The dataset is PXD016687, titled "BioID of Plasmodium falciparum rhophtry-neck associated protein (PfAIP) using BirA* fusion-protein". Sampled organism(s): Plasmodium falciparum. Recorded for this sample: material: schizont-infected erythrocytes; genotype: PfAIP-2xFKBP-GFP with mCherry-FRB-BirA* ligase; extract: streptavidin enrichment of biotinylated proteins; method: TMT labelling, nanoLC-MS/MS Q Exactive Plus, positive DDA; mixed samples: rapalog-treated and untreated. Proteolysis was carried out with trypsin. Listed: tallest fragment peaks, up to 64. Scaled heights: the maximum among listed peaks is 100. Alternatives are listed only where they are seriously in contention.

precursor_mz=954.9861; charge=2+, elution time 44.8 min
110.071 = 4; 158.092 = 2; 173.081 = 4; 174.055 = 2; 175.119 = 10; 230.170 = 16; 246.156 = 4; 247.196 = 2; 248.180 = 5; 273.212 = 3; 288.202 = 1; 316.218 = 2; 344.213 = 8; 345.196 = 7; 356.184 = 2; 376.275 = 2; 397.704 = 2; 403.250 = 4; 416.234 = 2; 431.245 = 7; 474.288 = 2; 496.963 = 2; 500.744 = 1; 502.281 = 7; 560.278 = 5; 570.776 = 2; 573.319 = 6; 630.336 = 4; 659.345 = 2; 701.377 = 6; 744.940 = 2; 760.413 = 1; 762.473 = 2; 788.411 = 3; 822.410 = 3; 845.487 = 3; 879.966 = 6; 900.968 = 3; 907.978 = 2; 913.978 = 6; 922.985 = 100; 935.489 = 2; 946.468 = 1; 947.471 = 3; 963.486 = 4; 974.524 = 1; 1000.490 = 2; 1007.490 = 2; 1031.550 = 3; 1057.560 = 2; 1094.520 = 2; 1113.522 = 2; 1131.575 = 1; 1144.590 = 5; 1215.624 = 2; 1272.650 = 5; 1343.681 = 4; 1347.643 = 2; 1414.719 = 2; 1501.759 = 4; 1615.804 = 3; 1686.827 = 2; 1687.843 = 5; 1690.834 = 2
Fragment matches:
y1 175.119
y2 288.202
y8 845.487
y9 974.524
b1 344.213
b2 431.245
b3 502.281
b4 573.319
b5 630.336
b6 701.377
b7 788.411
y1-NH3 158.092
y10-CH4SO 1057.560
y11-CH4SO 1144.590
y12-CH4SO 1215.624
y13-CH4SO 1272.650
y14-CH4SO 1343.681
y15-CH4SO 1414.719
y16-CH4SO 1501.759
b9-CH4SO 1000.490
a1 316.218
a2 403.250
a3 474.288
a7 760.413
p-CH4SO++ 922.985
p-NH3++ 946.468
cleaved tag 230.170
Hits:
1. [TMT6plex]-NSAAGASM[Oxidation]Q[Deamidated]SAANITLR | 95%
Mods: a TMT 6/10/11-plex tag on the N-terminus, oxidation on M8 and deamidation on Q9 | Formula: C74[13C]4H134N23[15N]O29S | Theoretical neutral mass: 1907.9574 Da | Precursor error: +0.1 ppm | From protein: Pyruvate kinase (PF3D7_0626800, C6KTA4) | Location: 8-24 | Organism: Plasmodium falciparum | Measured neutral mass: 1907.958 Da | Order taken from the database: S10-T15